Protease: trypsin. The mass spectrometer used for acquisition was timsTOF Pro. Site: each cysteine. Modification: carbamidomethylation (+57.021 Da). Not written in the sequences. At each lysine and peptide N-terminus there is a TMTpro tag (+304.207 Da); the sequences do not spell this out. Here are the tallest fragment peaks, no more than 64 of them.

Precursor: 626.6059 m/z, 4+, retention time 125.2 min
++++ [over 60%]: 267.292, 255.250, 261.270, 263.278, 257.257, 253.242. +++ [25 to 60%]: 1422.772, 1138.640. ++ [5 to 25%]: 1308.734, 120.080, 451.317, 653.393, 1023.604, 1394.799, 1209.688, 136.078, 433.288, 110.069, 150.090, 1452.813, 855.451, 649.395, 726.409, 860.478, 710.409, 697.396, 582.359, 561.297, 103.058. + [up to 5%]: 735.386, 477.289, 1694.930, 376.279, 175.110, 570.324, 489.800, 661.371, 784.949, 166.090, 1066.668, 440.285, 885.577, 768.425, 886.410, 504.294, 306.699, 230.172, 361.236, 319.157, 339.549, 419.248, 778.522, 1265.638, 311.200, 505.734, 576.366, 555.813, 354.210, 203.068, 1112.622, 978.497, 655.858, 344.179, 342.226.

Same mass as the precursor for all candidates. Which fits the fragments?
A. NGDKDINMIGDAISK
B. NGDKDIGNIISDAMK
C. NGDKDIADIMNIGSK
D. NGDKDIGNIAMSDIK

Choose B, NGDKDIGNIISDAMK.

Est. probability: 99%
Peak assignments: y1 451.317 | b5-NH3 2+ 561.297 | y2 582.359 | y3 653.393 | y4 768.425 | y5 855.451 | b4 1023.604 | b5 1138.640 | b7 1308.734 | b8 1422.772